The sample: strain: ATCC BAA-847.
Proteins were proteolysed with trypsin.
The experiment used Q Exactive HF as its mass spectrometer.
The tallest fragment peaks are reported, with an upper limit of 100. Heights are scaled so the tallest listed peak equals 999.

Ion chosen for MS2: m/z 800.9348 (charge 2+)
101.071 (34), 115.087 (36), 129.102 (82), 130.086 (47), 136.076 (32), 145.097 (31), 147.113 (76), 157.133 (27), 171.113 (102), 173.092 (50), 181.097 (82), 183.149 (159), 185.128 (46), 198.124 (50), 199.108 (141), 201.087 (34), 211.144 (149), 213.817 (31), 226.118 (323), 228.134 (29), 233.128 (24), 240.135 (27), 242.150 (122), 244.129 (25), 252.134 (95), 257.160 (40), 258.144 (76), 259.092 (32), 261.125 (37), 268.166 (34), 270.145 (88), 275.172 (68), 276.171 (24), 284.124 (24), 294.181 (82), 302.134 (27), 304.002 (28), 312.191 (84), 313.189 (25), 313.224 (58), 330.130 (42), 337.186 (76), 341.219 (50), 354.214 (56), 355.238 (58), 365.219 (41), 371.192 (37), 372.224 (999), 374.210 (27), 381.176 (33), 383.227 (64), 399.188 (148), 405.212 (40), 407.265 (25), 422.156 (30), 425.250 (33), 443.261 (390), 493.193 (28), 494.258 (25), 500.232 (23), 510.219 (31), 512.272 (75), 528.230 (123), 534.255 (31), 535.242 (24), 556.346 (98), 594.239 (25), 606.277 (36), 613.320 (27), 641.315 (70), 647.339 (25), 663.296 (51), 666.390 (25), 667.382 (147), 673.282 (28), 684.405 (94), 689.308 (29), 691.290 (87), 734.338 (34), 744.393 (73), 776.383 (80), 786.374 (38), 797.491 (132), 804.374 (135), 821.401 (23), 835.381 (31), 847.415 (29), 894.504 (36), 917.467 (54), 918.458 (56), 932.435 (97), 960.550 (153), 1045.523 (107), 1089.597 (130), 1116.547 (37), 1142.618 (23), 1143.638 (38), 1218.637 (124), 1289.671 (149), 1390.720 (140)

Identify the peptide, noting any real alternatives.
LPTAEEYLQIAPQK, 99%

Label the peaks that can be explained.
{"immonium Q": 101.071, "y1-H2O": 129.102, "y1-NH3": 130.086, "immonium Y": 136.076, "internal TA-CO": 145.097, "y1": 147.113, "internal IA-CO": 157.133, "internal PT-CO": 171.113, "internal TA": 173.092, "internal PT-H2O": 181.097, "a2": 183.149, "internal IA": 185.128, "internal PQ-CO": 198.124, "internal PT": 199.108, "internal AE": 201.087, "b2": 211.144, "internal PQ": 226.118, "internal LQ": 242.150, "internal PTA-H2O": 252.134, "y2-H2O": 257.160, "y2-NH3": 258.144, "internal EE": 259.092, "internal PTA": 270.145, "y2": 275.172, "internal TAE-H2O": 284.124, "b3-H2O": 294.181, "internal TAE": 302.134, "b3": 312.191, "internal QIA": 313.189, "internal AEE": 330.130, "y3-H2O": 354.214, "b4-H2O": 365.219, "y3": 372.224, "b4": 383.227, "internal PTAE": 399.188, "internal YLQ": 405.212, "internal EEY": 422.156, "y4-H2O": 425.250, "y4": 443.261, "internal AEEY": 493.193, "b5-H2O": 494.258, "b5": 512.272, "internal PTAEE": 528.230, "internal EYLQ": 534.255, "internal EEYL": 535.242, "y5": 556.346, "a6": 613.320, "b6": 641.315, "y6-NH3": 667.382, "y6": 684.405, "internal PTAEEY": 691.290, "y13++": 744.393, "a7": 776.383, "b7-H2O": 786.374, "y7": 797.491, "b7": 804.374, "b8": 917.467, "y8": 960.550, "b9": 1045.523, "y9": 1089.597, "y10": 1218.637, "y11": 1289.671, "y12": 1390.720}

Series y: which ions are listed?
y1, y2, y3, y4, y5, y6, y7, y8, y9, y10, y11, y12 and y13.

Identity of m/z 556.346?
The ion at m/z 556.346 is y5, corresponding to the last 5 residues (IAPQK), charge 1+.

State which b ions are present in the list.
b2, b3, b4, b5, b6, b7, b8 and b9.

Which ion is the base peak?
mz=372.224; ion=y3; description=the last 3 residues (PQK), charge 1+